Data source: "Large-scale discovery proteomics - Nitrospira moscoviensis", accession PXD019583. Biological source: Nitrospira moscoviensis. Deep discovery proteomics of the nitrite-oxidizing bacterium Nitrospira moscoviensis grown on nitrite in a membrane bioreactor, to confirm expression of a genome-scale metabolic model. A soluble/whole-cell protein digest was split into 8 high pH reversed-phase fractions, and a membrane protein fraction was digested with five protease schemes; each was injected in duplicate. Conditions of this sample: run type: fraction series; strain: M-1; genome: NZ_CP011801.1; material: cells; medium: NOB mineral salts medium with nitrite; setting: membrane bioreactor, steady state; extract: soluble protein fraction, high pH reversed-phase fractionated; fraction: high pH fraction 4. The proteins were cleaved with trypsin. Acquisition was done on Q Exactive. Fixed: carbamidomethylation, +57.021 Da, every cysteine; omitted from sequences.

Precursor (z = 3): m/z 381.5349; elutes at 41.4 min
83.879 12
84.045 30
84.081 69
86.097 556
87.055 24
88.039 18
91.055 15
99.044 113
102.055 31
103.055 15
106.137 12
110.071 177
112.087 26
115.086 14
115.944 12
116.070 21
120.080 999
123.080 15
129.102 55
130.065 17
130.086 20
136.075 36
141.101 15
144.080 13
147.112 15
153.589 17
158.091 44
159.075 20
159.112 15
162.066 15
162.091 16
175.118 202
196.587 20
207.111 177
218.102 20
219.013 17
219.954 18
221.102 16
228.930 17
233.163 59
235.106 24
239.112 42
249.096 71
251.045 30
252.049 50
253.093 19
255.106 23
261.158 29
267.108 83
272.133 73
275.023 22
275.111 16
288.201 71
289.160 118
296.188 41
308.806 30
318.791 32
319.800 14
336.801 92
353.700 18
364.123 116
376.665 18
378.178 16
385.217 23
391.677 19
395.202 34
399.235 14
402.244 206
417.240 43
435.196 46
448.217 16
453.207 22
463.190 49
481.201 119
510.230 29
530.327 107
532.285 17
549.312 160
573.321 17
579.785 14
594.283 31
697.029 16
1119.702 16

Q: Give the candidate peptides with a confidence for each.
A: EHDVLFLNR (firm)

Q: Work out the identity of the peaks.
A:
- y1, 175.118
- y2, 289.160
- y3, 402.244
- y4, 549.312
- b2, 267.108
- b4, 481.201
- b5, 594.283
- y1-NH3, 158.091
- y2-NH3, 272.133
- y3-NH3, 385.217
- y4-NH3, 532.285
- b2-H2O, 249.096
- b3-H2O, 364.123
- b4-H2O, 463.190
- a1, 102.055
- a2, 239.112
- a4, 453.207
- internal LF-CO, 233.163
- internal HD, 253.093
- internal LF, 261.158
- E-H2O immonium, 84.045
- L/I immonium, 86.097
- N immonium, 87.055
- D immonium, 88.039
- H immonium, 110.071
- R-NH3 immonium, 112.087
- F immonium, 120.080

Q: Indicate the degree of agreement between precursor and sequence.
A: The calculated m/z equals 381.5366; accordingly, the error equals -4.5 ppm.